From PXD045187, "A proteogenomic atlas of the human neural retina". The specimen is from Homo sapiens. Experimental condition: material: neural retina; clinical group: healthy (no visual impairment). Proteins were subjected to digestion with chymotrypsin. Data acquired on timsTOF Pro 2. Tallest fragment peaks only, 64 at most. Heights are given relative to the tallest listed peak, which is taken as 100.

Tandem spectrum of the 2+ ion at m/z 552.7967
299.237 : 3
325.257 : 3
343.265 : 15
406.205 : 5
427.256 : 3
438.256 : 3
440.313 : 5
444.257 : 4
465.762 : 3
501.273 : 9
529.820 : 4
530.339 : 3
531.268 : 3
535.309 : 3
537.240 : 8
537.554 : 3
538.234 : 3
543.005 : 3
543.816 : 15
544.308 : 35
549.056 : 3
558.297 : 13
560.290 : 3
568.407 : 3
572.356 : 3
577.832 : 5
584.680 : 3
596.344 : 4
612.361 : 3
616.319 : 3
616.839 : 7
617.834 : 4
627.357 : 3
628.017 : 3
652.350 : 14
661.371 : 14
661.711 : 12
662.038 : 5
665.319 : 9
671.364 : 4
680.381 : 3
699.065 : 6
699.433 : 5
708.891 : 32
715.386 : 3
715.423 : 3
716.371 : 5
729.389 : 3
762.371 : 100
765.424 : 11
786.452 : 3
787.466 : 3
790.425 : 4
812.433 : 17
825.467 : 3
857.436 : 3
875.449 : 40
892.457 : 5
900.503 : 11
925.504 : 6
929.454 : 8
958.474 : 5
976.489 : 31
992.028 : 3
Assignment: KTLPKMSGGW
Chance of being right: 99%
PTMs: none | Bonds covered: 8 of 9 | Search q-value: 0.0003 | Protein's organism: Homo sapiens | Termini: one end was not made by the enzyme
Assigned peaks:
mz,ion
543.816,precursor-18^2+
544.308,precursor-17^2+
568.407,b5
665.319,y6
699.433,b6
762.371,y7
786.452,b7
787.466,b7 iso1
825.467,b8-18
857.436,y8-18
875.449,y8
900.503,b9
958.474,y9-18
976.489,y9